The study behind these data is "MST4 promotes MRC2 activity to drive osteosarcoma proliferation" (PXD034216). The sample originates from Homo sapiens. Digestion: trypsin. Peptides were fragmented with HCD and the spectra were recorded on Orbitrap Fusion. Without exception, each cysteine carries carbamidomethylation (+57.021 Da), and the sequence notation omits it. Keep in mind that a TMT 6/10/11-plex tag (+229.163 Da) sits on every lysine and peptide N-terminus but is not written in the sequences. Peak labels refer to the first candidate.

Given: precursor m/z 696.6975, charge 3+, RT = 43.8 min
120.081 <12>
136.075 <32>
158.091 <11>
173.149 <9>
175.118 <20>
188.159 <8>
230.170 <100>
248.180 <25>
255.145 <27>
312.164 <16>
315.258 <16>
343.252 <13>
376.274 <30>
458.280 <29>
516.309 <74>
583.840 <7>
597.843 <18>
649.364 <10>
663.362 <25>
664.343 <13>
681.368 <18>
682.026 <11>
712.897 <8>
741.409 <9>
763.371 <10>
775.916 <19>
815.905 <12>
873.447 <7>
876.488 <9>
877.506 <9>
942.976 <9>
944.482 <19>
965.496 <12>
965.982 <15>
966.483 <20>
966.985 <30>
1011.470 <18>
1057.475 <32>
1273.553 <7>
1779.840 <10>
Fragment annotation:
136.075: imm(Y)
158.091: y(1)-NH3
175.118: y(1)
230.170: whole tag
255.145: y(2)-NH3
312.164: y(3)-NH3
315.258: a(1)
343.252: b(1)
458.280: b(2)
516.309: b(5)++
597.843: b(6)++
663.362: b(7)++
712.897: b(8)++
741.409: b(9)++
763.371: y(7)
815.905: y(12)++
1057.475: y(9)
1273.553: y(11)
Candidates:
1. IDKTDYMVGS[Formyl]YGPR | fairly confident
Molecular formula: C87[13C]8H148N20[15N]2O28S | Monoisotopic mass: 2087.0763 Da | Cleavages seen: 9 of 13 | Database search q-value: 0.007 | Species: Homo sapiens | Neutral mass: 2087.071 Da